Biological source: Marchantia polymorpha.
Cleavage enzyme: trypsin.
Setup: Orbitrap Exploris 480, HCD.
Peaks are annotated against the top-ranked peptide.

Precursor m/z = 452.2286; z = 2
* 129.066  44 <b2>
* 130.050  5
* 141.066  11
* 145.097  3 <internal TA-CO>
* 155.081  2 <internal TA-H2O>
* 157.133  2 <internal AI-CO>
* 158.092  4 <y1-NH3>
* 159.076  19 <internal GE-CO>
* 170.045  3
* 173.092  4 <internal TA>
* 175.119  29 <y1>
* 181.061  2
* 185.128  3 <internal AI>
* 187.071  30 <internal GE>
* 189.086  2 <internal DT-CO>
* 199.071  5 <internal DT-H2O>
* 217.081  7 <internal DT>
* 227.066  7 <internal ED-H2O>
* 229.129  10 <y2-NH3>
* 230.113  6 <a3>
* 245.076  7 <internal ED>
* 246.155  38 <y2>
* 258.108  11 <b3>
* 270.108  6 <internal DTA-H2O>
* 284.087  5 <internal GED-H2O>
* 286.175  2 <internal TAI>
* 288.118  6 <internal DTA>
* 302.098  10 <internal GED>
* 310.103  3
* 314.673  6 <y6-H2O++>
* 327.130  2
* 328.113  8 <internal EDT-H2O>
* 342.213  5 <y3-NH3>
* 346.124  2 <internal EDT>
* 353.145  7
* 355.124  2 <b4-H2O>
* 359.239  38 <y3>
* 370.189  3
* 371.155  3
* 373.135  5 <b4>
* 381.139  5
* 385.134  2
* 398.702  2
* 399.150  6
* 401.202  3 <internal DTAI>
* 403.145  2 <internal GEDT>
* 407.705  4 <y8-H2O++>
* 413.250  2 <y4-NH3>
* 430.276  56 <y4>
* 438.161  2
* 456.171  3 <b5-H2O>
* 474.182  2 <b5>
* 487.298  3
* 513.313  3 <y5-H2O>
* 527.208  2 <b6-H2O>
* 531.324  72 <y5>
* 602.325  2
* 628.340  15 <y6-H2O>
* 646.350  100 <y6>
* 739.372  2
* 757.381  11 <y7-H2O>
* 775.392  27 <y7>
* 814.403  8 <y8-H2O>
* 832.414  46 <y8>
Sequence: AGEDTAIAR
ID confidence: 99%
PTMs: none
Precursor mass error: -3.4 ppm
Bond coverage: 8 of 8
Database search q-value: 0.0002
Measured neutral mass: 902.443 Da
Order taken from the database: none